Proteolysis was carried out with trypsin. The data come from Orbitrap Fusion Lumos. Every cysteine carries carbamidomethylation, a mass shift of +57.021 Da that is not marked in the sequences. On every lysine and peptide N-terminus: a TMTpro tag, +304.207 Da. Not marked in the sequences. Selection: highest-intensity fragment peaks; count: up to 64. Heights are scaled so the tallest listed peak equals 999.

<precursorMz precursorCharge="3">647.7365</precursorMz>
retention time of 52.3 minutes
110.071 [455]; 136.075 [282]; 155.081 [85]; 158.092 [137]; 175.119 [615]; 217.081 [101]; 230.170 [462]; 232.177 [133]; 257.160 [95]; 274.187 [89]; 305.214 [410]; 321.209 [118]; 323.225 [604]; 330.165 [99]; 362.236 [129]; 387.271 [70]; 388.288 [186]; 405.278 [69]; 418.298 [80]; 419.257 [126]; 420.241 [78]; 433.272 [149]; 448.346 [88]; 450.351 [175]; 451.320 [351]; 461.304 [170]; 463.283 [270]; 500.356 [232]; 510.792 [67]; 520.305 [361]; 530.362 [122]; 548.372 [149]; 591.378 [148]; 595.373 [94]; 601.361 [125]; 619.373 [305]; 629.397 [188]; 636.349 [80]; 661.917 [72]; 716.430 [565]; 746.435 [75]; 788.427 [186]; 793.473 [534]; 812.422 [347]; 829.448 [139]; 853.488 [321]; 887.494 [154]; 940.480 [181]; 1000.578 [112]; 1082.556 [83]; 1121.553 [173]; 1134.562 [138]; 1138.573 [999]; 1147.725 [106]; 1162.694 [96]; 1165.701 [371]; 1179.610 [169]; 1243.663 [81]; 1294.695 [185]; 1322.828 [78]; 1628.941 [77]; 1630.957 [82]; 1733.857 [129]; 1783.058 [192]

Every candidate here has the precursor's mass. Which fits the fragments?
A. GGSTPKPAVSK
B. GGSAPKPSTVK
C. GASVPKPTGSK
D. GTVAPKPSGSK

C. b and y ions matched in the spectrum: 3 for A, 3 for B, 10 for C and 4 for D.

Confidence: high, 99%
Assigned peaks:
intact tag	305.214
b_1+	362.236
a_2+	405.278
b_2+	433.272
y_1+	451.320
b_3+	520.305
a_4+	591.378
y_3+	595.373
b_4-H2O+	601.361
b_4+	619.373
y_7++	661.917
b_5+	716.430
y_5+	793.473
y_7+	1322.828